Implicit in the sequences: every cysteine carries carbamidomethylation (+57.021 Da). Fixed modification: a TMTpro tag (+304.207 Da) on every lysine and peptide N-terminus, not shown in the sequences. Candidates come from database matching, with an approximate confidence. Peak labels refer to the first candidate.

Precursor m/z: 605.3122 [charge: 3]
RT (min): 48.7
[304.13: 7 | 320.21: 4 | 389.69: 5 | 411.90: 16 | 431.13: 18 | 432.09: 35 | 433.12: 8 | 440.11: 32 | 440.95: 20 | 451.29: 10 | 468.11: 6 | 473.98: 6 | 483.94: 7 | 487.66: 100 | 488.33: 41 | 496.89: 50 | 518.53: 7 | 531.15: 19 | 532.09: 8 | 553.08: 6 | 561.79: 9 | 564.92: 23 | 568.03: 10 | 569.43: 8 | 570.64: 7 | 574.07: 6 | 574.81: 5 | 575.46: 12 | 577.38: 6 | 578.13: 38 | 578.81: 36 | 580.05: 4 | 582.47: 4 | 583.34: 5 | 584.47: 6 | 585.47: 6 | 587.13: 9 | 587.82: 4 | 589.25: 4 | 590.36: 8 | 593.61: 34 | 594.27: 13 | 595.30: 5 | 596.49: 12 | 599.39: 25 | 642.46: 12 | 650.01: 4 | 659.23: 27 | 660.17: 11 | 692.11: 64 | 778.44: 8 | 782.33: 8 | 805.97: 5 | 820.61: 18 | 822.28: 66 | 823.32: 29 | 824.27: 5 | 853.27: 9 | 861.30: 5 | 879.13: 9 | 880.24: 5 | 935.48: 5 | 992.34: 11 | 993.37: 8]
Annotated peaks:
- 304.13: y2 +ER
- 432.09: y3 +Q
- 531.15: y4 +V
- 659.23: y5 +Q
- 822.28: y6 +Y
- 411.90: y6²⁺
- 935.48: y7 +L
- 468.11: y7²⁺
- 440.11: b5²⁺
- 992.34: b6 +L
- 496.89: b6²⁺
- 578.13: b7²⁺ +Y
- 642.46: b8²⁺ +Q
- 692.11: b9²⁺ +V
- 820.61: b11²⁺ +QE
- 861.30: b5-H2O
- 487.66: b6-H2O²⁺
- 569.43: b7-H2O²⁺
- 599.39: prec-H2O³⁺
- 433.12: y3 13C
- 532.09: y4 13C
- 660.17: y5 13C
- 823.32: y6 13C
- 993.37: b6 13C
Matches:
1) DTEQTLYQVQER: 99%
Mods: only the fixed ones | Theoretical neutral mass: 1812.9178 Da | Error: -1.7 ppm | Protein: Laminin subunit beta-2 (LAMB2, P55268) | Residues: 1634-1645 | Protein's organism: Homo sapiens

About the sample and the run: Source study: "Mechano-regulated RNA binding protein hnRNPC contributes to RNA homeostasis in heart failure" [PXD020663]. The sample originates from Homo sapiens. The study asks how extracellular matrix remodelling in heart failure changes the RNA-binding protein hnRNPC, its localisation to the sarcomeric Z-disk, and alternative splicing. The proteomics part uses hnRNPC immunoprecipitation and TMT-labelled quantitative proteomics. Protease for the digest: trypsin. MS instrument: Orbitrap Fusion Lumos | fragmentation: CID. Fragments were measured at unit resolution, so match them within 0.5 m/z.